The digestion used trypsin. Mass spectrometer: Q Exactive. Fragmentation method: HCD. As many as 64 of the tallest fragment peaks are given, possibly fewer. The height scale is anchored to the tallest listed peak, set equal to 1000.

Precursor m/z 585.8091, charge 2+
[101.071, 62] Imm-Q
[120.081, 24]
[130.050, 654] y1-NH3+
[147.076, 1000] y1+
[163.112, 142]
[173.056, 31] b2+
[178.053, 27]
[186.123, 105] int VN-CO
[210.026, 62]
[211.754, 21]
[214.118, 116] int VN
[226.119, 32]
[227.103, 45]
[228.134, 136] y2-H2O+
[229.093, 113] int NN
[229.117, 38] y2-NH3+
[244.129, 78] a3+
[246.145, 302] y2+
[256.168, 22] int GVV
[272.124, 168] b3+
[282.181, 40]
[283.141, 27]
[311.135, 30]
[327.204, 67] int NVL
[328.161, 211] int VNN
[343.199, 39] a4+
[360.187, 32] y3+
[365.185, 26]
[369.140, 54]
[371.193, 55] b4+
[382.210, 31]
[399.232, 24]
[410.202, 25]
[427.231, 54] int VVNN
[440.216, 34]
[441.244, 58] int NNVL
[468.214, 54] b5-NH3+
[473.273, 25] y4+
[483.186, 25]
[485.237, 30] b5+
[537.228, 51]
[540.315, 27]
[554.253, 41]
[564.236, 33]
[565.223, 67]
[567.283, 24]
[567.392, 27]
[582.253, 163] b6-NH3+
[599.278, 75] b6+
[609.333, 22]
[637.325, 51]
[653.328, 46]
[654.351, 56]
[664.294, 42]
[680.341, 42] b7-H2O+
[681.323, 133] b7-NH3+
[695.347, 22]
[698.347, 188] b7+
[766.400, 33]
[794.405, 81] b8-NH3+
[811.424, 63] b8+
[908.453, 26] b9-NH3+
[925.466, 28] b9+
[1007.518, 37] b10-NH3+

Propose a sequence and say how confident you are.
N[Deamidated]GVVNNVLNVQ [90%]